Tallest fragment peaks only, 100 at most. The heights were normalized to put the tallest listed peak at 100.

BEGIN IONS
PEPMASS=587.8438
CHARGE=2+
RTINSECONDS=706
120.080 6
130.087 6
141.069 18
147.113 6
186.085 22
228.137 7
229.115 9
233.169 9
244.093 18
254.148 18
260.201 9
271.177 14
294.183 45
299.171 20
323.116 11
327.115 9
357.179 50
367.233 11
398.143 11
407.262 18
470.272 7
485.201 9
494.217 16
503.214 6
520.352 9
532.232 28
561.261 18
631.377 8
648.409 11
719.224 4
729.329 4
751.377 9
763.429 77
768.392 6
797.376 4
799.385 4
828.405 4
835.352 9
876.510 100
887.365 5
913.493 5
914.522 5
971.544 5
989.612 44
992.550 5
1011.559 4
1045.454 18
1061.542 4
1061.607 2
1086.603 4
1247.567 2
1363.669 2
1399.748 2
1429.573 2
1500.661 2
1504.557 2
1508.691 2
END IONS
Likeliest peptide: ANILDQLFLK - 99%
Cleavages seen: 8 of 9; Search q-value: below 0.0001; Neutral mass: 1173.673 Da
Ion assignments: 876.510: y7, 763.429: y6, 357.179: int(LDQ), 989.612: y8, 186.085: b2, 299.171: b3, 407.262: y3, 244.093: int(DQ), 271.177: a3, 648.409: y5, 260.201: y2, 520.352: y4, 631.377: y5-NH3, 228.137: int(NI), 120.080: F immonium, 130.087: y1-NH3, 147.113: y1, 1011.559: b9-NH3, 1086.603: y9-NH3

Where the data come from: The study asks how after-ripening, which reduces grain dormancy, changes phosphosignaling in barley embryos during water imbibition. Freshly harvested and after-ripened half-grains were imbibed for 0, 1, 3 and 10 h, and the phosphoproteomes of the dissected embryos were compared. Sample details: organism: Hordeum vulgare; strain: Golden Promise; material: embryo; extract: phosphopeptide enrichment (HAMMOC, titania). Proteins were digested with trypsin. MS used: TripleTOF 5600.